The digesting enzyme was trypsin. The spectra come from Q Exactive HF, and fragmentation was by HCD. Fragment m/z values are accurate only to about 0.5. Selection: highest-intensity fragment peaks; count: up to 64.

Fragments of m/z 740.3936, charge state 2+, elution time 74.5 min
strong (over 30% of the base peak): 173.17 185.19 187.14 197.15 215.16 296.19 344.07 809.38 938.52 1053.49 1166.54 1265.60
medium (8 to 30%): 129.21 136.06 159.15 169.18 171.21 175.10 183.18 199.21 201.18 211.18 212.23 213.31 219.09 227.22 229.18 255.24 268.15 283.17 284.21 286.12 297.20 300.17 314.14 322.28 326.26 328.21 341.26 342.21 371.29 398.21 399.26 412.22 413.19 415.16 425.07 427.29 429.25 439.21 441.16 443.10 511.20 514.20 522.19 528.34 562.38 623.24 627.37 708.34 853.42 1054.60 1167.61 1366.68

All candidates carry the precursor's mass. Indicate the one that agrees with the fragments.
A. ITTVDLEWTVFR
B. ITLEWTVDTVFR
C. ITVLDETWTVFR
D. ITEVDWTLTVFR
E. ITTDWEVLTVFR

Answer: C

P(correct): 99%
Peaks accounted for: 159.15 is imm(W) | 175.10 is y1 | 187.14 is a2 | 197.15 is b2-H2O | 215.16 is b2 | 286.12 is a3 | 296.19 is b3-H2O | 314.14 is b3 | 322.28 is y2 | 399.26 is a4 | 427.29 is b4 | 514.20 is a5 | 522.19 is y4 | 708.34 is y5 | 809.38 is y6 | 938.52 is y7 | 1053.49 is y8 | 1054.60 is y8 iso1 | 1166.54 is y9 | 1167.61 is y9 iso1 | 1265.60 is y10 | 1366.68 is y11